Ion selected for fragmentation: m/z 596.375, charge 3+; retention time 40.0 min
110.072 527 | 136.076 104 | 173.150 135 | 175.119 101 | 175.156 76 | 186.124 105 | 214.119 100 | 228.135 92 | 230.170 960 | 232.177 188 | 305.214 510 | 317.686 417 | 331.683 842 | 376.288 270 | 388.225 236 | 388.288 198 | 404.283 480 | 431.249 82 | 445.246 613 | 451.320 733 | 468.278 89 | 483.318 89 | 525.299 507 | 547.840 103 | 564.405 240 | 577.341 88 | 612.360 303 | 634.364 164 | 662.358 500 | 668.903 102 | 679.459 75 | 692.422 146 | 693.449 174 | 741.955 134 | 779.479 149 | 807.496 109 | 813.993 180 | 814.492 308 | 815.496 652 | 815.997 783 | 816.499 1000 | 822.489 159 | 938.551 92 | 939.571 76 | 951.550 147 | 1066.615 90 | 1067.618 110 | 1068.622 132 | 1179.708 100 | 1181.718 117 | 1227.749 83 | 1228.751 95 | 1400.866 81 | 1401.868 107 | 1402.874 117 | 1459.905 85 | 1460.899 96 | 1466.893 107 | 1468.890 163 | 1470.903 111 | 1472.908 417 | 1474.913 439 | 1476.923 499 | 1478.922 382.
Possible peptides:
#1 (tmtpro)-VK(tmtpro)EEEIK(tmtpro) | 0.98
Mods: a TMTpro tag on the N-terminus, a TMTpro tag on K2 and a TMTpro tag on K7; Calculated monoisotopic mass: 1786.1022 Da; Explained intensity: 20%
What each peak is: 451.320: y1+, 564.405: y2+, 693.449: y3+, 822.489: y4+, 692.422: y6++, 404.283: b1+, 483.318: b3++, 547.840: b4++, 612.360: b5++, 668.903: b6++, 376.288: a1+, 305.214: whole tag

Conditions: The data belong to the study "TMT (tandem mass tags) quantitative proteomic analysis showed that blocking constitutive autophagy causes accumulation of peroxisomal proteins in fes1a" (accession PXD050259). Origin (species): Arabidopsis thaliana. Recorded for this sample: material: seedlings; medium: MS solid medium. Proteins were subjected to digestion with trypsin. Recorded with HCD fragmentation (instrument: Q Exactive HF).